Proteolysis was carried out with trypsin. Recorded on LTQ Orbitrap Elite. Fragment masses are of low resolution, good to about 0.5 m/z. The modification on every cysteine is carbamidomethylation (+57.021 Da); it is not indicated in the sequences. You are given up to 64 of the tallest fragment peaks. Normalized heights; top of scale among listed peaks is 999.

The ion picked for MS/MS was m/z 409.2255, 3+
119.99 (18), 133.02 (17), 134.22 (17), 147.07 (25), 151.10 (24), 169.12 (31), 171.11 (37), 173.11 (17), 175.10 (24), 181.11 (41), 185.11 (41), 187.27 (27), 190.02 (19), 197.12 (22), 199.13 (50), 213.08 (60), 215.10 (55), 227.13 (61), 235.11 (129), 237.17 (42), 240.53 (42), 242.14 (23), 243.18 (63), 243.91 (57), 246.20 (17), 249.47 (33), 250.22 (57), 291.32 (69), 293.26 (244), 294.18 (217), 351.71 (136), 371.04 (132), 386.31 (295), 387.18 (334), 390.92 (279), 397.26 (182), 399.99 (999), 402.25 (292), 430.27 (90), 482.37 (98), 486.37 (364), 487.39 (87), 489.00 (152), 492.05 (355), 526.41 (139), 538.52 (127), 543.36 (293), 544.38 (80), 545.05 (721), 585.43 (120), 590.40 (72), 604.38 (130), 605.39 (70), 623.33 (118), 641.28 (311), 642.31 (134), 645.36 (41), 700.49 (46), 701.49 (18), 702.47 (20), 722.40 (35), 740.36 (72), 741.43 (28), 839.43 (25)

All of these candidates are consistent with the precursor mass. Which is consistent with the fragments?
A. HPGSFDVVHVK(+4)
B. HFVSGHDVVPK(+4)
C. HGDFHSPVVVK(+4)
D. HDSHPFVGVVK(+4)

Option A.

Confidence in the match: almost certain, 99%
Ion assignments:
y1	151.10
y2	250.22
y3	387.18
y4	486.37
y5	585.43
y5²⁺	293.26
y6	700.49
y10²⁺	545.05
b2	235.11
b5	526.41
b6	641.28
b7	740.36
b7²⁺	371.04
b8	839.43
b9²⁺	489.00
b10²⁺	538.52
y4 iso1	487.39
b6 iso1	642.31
y6 iso1	701.49
b7 iso1	741.43